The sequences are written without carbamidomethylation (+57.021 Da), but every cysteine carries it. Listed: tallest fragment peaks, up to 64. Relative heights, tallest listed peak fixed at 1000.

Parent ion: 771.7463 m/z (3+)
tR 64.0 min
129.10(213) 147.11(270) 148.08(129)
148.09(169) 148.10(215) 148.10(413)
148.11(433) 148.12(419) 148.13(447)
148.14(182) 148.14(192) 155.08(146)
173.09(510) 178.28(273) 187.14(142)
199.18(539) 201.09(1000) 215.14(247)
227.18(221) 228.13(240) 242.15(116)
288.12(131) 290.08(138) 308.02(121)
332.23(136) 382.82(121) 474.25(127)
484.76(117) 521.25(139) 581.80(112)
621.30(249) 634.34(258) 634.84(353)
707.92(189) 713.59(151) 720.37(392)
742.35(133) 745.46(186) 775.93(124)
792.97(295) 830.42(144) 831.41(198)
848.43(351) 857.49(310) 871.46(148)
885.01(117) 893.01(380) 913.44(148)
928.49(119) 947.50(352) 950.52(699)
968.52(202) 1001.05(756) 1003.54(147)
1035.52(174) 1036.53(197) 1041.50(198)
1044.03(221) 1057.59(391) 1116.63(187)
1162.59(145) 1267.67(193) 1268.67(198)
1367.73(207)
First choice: LLQDVRQDLADVVQVCEGKK, probability 90%
Mods: only the fixed ones
Elemental formula: C98H169N29O33S
Organism: Homo sapiens
Neutral mass: 2312.217 Da
Stretches of unproven order: Q3-D8, L9-D11, C16-E17, G18-K19
Explained peaks:
129.10(213) [y1-H2O] 147.11(270) [y1] 148.08(129) [?]
148.09(169) [?] 148.10(215) [?] 148.10(413) [?]
148.11(433) [?] 148.12(419) [?] 148.13(447) [?]
148.14(182) [?] 148.14(192) [?] 155.08(146) [?]
173.09(510) [?] 178.28(273) [?] 187.14(142) [?]
199.18(539) [a2] 201.09(1000) [?] 215.14(247) [?]
227.18(221) [b2] 228.13(240) [?] 242.15(116) [?]
288.12(131) [?] 290.08(138) [?] 308.02(121) [?]
332.23(136) [y3] 382.82(121) [?] 474.25(127) [y8^2]
484.76(117) [b8^2] 521.25(139) [?] 581.80(112) [?]
621.30(249) [y5] 634.34(258) [b11^2] 634.84(353) [b11^2 isotope]
707.92(189) [?] 713.59(151) [?] 720.37(392) [y6]
742.35(133) [?] 745.46(186) [?] 775.93(124) [?]
792.97(295) [?] 830.42(144) [y7-H2O] 831.41(198) [y7-NH3]
848.43(351) [y7] 857.49(310) [?] 871.46(148) [?]
885.01(117) [?] 893.01(380) [?] 913.44(148) [?]
928.49(119) [?] 947.50(352) [y8] 950.52(699) [?]
968.52(202) [b8] 1001.05(756) [?] 1003.54(147) [?]
1035.52(174) [y18-NH3^2] 1036.53(197) [?] 1041.50(198) [?]
1044.03(221) [y18^2] 1057.59(391) [?] 1116.63(187) [?]
1162.59(145) [?] 1267.67(193) [b11] 1268.67(198) [b11 isotope]
1367.73(207) [?]

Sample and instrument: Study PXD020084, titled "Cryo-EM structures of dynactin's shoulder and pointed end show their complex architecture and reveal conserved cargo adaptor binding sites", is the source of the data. This one is from Homo sapiens. Conditions of this sample: run type: fraction series; material: purified dynactin complex from brain; treatment: BS3 crosslinking; dose: 1.5 mM BS3; time: 2 hours crosslinking at 4 °C; extract: strong cation exchange crosslink enrichment; fraction: SCX fractions 18-19. Enzyme: trypsin. Recorded on Orbitrap Fusion Lumos.